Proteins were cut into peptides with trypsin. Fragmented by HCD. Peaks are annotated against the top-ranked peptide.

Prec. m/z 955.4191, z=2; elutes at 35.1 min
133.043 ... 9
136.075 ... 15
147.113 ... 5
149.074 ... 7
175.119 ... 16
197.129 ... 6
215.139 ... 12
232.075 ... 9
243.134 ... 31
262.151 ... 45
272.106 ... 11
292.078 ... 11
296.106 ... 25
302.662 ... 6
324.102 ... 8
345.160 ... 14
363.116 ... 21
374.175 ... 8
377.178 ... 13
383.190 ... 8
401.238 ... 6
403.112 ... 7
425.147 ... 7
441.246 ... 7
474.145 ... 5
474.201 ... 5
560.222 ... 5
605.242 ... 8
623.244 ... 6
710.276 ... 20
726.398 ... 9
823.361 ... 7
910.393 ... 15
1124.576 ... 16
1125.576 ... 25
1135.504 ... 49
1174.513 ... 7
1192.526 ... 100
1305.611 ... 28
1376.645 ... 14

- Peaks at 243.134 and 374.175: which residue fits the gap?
  Between the peaks lies a gap of 131.041, matching methionine (M), for which the residue mass is 131.040.

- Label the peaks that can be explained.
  {"175.119": "y1", "262.151": "y2", "377.178": "y3", "623.244": "y5", "710.276": "y6", "823.361": "y7", "910.393": "y8", "1135.504": "y10", "1192.526": "y11", "1305.611": "y12", "1376.645": "y13", "243.134": "b2", "374.175": "b3", "605.242": "b5", "1174.513": "y11-H2O", "215.139": "a2", "232.075": "internal-C[Carbamidomethyl]A", "292.078": "internal-MC[Carbamidomethyl]", "345.160": "internal-C[Carbamidomethyl]AL", "363.116": "internal-MC[Carbamidomethyl]A", "133.043": "imm. C(cam)"}

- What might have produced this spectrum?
  LEMC[Carbamidomethyl]ALGPQSLSMDDSR [90%]

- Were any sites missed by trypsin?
  The peptide contains none.

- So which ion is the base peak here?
  m/z 1192.526 is identified as y11, representing the last 11 residues (GPQSLSMDDSR), charge 1+.

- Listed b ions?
  b2, b3 and b5.